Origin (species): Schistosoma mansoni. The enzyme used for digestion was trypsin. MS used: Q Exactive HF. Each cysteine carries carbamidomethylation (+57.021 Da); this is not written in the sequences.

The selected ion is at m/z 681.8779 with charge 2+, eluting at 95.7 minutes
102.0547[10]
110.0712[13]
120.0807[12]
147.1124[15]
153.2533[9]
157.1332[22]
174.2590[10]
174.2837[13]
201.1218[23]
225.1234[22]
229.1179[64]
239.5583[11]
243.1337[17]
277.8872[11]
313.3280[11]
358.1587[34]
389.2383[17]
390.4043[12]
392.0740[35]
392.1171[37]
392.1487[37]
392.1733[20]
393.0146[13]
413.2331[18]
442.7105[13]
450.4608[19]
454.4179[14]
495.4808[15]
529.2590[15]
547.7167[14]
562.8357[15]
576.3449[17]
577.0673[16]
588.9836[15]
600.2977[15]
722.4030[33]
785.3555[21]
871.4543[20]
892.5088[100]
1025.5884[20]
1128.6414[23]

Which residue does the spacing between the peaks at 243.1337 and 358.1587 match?
Spacing 115.0250 -> aspartate (D), residue mass 115.0269.

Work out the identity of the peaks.
- a1, 102.0547
- Imm-F, 120.0807
- y1, 147.1124
- b2-H2O, 225.1234
- b2, 243.1337
- b3, 358.1587
- y3, 389.2383
- y6, 722.4030
- y8, 892.5088

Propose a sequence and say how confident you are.
1. [Acetyl]-SLDIGLFSVLEK (prob. 0.99)

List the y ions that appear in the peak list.
y1, y3, y6 and y8.